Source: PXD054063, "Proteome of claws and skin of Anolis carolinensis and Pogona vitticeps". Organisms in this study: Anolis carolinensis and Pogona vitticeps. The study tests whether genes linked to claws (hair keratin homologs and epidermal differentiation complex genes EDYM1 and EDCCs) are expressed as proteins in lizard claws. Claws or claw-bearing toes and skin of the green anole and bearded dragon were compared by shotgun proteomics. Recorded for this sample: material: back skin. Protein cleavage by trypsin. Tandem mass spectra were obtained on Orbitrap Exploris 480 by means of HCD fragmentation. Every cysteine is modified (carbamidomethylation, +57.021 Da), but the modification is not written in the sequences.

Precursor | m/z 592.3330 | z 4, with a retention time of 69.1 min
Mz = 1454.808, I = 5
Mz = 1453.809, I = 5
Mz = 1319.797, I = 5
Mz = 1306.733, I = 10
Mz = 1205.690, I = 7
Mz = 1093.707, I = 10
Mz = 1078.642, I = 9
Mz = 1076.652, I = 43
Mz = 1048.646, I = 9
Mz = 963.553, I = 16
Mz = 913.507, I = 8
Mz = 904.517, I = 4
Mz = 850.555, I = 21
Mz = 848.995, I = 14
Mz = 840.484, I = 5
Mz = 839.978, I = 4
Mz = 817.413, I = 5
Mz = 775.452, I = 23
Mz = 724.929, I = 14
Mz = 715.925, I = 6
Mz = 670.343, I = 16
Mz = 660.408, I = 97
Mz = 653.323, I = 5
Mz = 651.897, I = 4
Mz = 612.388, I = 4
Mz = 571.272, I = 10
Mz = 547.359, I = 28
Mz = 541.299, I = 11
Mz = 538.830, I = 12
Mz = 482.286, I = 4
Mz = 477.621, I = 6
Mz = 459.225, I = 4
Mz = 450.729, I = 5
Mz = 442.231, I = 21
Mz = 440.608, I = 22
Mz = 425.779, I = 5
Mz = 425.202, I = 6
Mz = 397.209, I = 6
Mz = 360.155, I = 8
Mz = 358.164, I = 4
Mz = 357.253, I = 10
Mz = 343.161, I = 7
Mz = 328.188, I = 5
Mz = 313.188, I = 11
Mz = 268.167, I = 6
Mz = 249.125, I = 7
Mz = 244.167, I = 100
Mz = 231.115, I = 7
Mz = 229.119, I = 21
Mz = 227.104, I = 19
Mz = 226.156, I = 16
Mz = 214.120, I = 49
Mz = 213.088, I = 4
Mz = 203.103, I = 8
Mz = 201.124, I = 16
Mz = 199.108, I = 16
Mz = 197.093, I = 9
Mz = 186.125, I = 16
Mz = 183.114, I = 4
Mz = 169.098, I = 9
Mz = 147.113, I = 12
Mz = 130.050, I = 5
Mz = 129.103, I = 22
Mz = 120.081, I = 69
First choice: VNVEVEFTEPEPERKLIIPK [99%]
PTMs: none | Calculated mass: 2365.2893 Da | Mass error: +5.7 ppm | Bond coverage: 12 of 19 | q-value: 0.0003 | Protein match: Titin (TTN, A0ABM5EUM0) | Residues: 1592-1611 | Protein's organism: Pogona vitticeps
Ions assigned: y1 = 147.113, y2 = 244.167, y3 = 357.253, y9 = 1093.707, y9²⁺ = 547.359, y11 = 1319.797, y11²⁺ = 660.408, y11³⁺ = 440.608, y12²⁺ = 724.929, y13²⁺ = 775.452, y14²⁺ = 848.995, y15²⁺ = 913.507, b2 = 214.120, b3 = 313.188, b4 = 442.231, b5 = 541.299, b6 = 670.343, b7 = 817.413, y1-H2O = 129.103, y2-H2O = 226.156, y11-NH3²⁺ = 651.897, y12-H2O²⁺ = 715.925, y14-H2O²⁺ = 839.978, b2-NH3 = 197.093, b4-NH3 = 425.202, b6-NH3 = 653.323, a2 = 186.125, int. EP-CO = 199.108, int. VE-CO = 201.124, int. EP = 227.104, int. VE = 229.119, int. FT-H2O = 231.115, int. FT = 249.125, int. VEV = 328.188, int. NVE = 343.161, int. EVE = 358.164, imm F = 120.081, y14-H2O²⁺ 13C = 840.484